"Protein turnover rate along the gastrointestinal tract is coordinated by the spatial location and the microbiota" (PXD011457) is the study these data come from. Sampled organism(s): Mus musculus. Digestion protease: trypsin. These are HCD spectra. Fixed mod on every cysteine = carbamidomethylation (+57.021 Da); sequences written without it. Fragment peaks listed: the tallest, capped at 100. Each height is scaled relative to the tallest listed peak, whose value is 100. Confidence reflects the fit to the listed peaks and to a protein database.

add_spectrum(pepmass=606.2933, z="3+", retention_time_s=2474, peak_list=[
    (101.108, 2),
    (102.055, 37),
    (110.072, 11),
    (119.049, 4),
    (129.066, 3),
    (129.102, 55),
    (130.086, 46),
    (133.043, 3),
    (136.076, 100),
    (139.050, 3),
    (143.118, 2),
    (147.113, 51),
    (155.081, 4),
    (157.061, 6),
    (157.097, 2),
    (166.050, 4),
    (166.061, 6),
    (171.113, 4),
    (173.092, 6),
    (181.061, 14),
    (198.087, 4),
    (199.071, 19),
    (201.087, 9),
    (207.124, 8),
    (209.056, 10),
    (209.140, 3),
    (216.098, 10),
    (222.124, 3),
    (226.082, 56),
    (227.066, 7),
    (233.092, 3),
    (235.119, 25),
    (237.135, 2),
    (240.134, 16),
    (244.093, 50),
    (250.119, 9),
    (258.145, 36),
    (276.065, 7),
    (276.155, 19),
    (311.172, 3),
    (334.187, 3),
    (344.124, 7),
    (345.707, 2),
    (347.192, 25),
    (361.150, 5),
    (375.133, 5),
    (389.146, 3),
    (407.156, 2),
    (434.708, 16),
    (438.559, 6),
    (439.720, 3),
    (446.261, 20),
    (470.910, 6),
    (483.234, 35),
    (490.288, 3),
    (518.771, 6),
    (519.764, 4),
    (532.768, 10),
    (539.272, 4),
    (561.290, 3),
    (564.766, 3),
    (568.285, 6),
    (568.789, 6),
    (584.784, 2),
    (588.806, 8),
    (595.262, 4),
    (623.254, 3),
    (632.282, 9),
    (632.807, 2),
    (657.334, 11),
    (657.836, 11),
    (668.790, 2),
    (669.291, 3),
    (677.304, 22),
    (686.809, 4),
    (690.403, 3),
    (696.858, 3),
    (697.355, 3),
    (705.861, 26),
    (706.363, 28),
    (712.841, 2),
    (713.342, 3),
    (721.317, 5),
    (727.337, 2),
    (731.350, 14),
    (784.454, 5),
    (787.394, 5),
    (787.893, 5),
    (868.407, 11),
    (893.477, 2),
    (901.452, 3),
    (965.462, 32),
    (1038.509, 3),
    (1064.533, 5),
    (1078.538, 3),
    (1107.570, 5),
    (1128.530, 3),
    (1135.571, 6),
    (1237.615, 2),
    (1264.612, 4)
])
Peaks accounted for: 136.076 imm. Y, 226.082 b2-H2O, 129.102 y1-H2O, 147.113 y1, 244.093 b2, 130.086 y1-NH3, 102.055 a1, 258.145 y2-H2O, 706.363 y12 2+ isotope, 705.861 y12 2+, 235.119 internal PH, 347.192 y3, 677.304 b11-H2O 2+, 446.261 y4, 276.155 y2, 657.836 y11 2+ isotope, 110.072 imm. H, 657.334 y11 2+, 216.098 a2, 201.087 internal AE, 207.124 internal PH-CO, 588.806 y10 2+, 227.066 b2-NH3, 276.065 internal CD, 173.092 internal AE-CO, 470.910 y12 3+, 375.133 internal VCD, 721.317 y6, 787.893 y13 2+ isotope, 787.394 y13 2+, 539.272 y9 2+, 171.113 internal VA, 623.254 b5-H2O, 389.146 b3-H2O, 209.140 internal HV-CO, 697.355 y12-H2O 2+ isotope, 690.403 internal PHVRTV, 490.288 internal PHVR, 133.043 imm. C(cam), 439.720 b7-H2O 2+, 1078.538 b9-H2O, 561.290 y5, 334.187 internal PHV, 696.858 y12-H2O 2+, 101.108 imm. K, 237.135 internal HV, 407.156 b3, 727.337 b12-NH3 2+, 143.118 internal VA-CO
Shortlist:
1) ENYPHVRTVCDVAEK	secure
Calculated mass: 1815.8574 Da; Share of listed intensity explained: 69%; Backbone bonds with an ion: 11 of 14; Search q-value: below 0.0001; Source protein: Perilipin-3 (Plin3, Q9DBG5); Species: Mus musculus; Measured neutral mass: 1815.858 Da; Residues the ladder does not order: E1-N2, R7-V9